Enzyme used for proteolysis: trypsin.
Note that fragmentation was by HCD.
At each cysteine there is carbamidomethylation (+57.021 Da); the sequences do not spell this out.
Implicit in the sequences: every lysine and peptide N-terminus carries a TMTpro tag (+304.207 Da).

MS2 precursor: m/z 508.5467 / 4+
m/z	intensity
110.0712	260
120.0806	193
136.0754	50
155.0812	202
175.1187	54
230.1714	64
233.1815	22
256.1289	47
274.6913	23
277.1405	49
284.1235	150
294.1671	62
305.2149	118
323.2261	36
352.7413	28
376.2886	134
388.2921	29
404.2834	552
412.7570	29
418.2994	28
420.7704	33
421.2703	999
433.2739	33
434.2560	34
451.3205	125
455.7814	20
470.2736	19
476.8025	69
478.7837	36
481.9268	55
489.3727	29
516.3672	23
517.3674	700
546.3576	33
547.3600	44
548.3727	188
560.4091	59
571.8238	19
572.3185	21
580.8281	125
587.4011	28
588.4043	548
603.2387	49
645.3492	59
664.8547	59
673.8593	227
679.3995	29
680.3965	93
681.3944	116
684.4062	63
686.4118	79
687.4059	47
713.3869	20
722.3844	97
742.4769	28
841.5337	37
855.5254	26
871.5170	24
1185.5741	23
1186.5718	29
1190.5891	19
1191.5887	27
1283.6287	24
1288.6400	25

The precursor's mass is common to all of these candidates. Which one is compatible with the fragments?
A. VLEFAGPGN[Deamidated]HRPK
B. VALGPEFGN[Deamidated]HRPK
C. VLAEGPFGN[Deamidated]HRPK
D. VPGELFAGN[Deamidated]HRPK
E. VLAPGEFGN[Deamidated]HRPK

The answer is E.

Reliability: firm
Labelled peaks:
imm. H 110.0712
imm. F 120.0806
int. PG 155.0812
y2++ 274.6913
int. PGE 284.1235
int. HR 294.1671
cleaved tag 305.2149
y3++ 352.7413
a1 376.2886
b1 404.2834
y4-NH3++ 412.7570
y4++ 421.2703
y1 451.3205
y5-NH3++ 470.2736
y5++ 478.7837
y10+++ 481.9268
a2 489.3727
b2 517.3674
y2 548.3727
a3 560.4091
y7-NH3++ 572.3185
y7++ 580.8281
b3 588.4043
int. PGEFGN[Deamidated] 603.2387
y8++ 645.3492
y9-H2O++ 664.8547
y9++ 673.8593
y10-H2O++ 713.3869
y10++ 722.3844
b5 742.4769
y4 841.5337
b6 871.5170